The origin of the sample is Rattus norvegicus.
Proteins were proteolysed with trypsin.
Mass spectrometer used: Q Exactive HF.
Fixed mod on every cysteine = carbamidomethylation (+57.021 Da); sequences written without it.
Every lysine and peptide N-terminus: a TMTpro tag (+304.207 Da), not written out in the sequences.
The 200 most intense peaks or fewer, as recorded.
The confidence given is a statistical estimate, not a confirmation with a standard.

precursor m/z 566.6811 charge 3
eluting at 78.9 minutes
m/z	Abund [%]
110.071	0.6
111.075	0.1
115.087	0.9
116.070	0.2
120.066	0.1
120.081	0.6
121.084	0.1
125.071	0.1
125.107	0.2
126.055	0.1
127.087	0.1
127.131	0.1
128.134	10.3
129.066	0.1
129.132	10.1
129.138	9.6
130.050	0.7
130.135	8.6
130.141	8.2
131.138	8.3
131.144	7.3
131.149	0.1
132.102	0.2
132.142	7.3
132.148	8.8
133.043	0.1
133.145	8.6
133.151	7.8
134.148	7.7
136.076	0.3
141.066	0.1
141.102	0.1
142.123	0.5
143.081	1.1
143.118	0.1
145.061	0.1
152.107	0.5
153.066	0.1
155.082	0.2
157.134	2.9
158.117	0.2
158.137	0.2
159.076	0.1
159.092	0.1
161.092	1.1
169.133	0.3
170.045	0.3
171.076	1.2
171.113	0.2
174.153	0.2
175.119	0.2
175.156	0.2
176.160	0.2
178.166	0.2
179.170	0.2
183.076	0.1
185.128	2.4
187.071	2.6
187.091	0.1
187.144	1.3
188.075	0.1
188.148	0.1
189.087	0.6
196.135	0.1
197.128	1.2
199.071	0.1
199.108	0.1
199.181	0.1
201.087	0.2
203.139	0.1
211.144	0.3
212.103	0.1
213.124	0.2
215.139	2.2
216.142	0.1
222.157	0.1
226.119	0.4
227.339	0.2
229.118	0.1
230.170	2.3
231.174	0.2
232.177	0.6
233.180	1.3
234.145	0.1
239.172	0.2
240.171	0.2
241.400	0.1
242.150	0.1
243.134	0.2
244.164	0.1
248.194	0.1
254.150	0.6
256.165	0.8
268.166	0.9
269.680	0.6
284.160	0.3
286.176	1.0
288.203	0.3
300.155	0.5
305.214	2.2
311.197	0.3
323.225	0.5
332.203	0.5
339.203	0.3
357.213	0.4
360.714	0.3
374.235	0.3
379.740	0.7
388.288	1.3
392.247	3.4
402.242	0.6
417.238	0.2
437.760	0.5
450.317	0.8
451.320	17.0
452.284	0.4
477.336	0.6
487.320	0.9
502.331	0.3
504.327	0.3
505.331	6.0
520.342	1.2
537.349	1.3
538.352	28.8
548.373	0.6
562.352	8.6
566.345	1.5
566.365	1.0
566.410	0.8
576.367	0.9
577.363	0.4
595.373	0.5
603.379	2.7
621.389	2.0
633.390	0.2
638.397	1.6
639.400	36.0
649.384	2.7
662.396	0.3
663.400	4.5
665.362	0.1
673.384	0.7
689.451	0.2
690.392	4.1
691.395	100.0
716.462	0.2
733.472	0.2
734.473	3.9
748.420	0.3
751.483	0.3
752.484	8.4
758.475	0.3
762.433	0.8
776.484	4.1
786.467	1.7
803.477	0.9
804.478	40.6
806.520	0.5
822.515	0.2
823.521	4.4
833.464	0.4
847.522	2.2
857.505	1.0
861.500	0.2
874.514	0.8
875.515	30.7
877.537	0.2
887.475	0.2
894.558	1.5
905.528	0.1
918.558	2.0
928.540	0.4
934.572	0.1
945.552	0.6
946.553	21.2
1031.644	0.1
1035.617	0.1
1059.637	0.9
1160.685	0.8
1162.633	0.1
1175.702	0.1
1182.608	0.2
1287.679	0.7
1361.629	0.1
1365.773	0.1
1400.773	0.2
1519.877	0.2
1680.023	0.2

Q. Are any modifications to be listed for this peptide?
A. No, none.

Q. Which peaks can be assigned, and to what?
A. {"451.320": "y1 +K", "538.352": "y2 +S", "269.680": "y2++", "639.400": "y3 +T", "752.484": "y4 +L", "823.521": "y5 +A", "894.558": "y6 +A", "504.327": "y7++ +I", "392.247": "b1 +S", "505.331": "b2 +L", "562.352": "b3 +G", "691.395": "b4 +E", "804.478": "b5 +I", "875.515": "b6 +A", "946.553": "b7 +A", "1059.637": "b8 +L", "1160.685": "b9 +T", "520.342": "y2-H2O", "621.389": "y3-H2O", "311.197": "y3-H2O++", "734.473": "y4-H2O", "877.537": "y6-NH3", "1175.702": "y9-H2O", "487.320": "b2-H2O", "673.384": "b4-H2O", "786.467": "b5-H2O", "857.505": "b6-H2O", "928.540": "b7-H2O", "477.336": "a2", "663.400": "a4", "776.484": "a5", "847.522": "a6", "918.558": "a7", "1031.644": "a8", "115.087": "int(AA-CO)", "143.081": "int(AA)", "143.118": "int(LG-CO)", "157.134": "int(IA-CO)", "159.076": "int(GE-CO)", "161.092": "int(TS-CO)", "171.076": "int(TS-H2O)", "171.113": "int(LG)", "185.128": "int(IA)", "187.071": "int(GE)", "187.144": "int(LT-CO)", "189.087": "int(TS)", "197.128": "int(LT-H2O)", "215.139": "int(LT)", "243.134": "int(EI)", "256.165": "int(IAA)", "268.166": "int(ALT-H2O)", "286.176": "int(ALT)", "300.155": "int(LGE)", "357.213": "int(AALT)", "305.214": "intact tag", "127.131": "reporter ion", "128.134": "reporter ion", "129.132": "reporter ion", "129.138": "reporter ion", "130.135": "reporter ion", "130.141": "reporter ion", "131.138": "reporter ion", "131.144": "reporter ion", "131.149": "reporter ion", "132.142": "reporter ion", "132.148": "reporter ion", "133.145": "reporter ion", "133.151": "reporter ion", "134.148": "reporter ion", "158.137": "int(IA-CO) 13C", "188.075": "int(GE) 13C", "188.148": "int(LT-CO) 13C", "216.142": "int(LT) 13C"}

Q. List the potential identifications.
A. SLGEIAALTSK
Est. probability: 99%

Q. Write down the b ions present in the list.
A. b1, b2, b3, b4, b5, b6, b7, b8 and b9.

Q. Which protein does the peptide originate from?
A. Vinculin (Vcl, P85972), residues 434 to 444.